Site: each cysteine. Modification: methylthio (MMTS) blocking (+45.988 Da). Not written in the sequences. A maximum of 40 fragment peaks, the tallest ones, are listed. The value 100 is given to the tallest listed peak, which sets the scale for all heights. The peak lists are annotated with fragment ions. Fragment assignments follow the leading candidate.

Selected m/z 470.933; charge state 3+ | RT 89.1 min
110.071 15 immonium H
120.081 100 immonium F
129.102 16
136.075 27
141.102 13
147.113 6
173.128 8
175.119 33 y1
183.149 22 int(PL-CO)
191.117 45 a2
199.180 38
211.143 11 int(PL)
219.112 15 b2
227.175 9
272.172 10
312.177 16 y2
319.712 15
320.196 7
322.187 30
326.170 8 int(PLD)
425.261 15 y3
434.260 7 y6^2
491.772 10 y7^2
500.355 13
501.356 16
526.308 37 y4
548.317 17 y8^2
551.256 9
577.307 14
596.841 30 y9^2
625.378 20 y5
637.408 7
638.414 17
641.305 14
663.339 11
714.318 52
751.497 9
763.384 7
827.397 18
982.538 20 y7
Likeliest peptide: FAPLDK(gg)VTLHR
Match confidence: probable
Monoisotopic mass: 1409.7779 Da
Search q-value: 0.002
Residues the ladder does not order: F1-A2

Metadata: The analysed material came from Saccharomyces cerevisiae. Sample conditions: material: whole cell lysate, affinity pulldown eluate; medium: YPD; time: mid-exponential phase. Digestion enzyme: trypsin. Measured on Q Exactive.